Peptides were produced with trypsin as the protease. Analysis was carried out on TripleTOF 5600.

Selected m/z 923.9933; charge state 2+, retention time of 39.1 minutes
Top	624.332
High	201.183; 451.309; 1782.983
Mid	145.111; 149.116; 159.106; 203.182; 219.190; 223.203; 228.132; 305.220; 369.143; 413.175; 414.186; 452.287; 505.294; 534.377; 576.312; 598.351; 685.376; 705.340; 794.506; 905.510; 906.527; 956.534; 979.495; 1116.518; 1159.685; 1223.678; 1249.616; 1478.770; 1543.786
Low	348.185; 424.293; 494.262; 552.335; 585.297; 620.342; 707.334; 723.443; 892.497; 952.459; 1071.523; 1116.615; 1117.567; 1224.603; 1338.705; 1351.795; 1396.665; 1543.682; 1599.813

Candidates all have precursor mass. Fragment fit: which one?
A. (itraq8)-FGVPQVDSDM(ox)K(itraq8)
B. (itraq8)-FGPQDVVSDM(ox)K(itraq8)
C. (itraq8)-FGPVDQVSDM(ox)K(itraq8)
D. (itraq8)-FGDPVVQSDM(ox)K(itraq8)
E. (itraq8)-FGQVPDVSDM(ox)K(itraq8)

Answer: D, (itraq8)-FGDPVVQSDM(ox)K(itraq8). Matched b and y ions by option: 5 for A, 5 for B, 5 for C, 7 for D and 5 for E.

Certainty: firm
Fragment matches:
  424.29 a(1)
  452.29 b(1)
  598.35 y(2)
  624.33 b(3)
  1116.62 b(8)-H2O
  1117.57 b(8)-NH3
  1223.68 y(8)
  1249.62 b(9)
  1338.71 y(9)
  1396.67 b(10)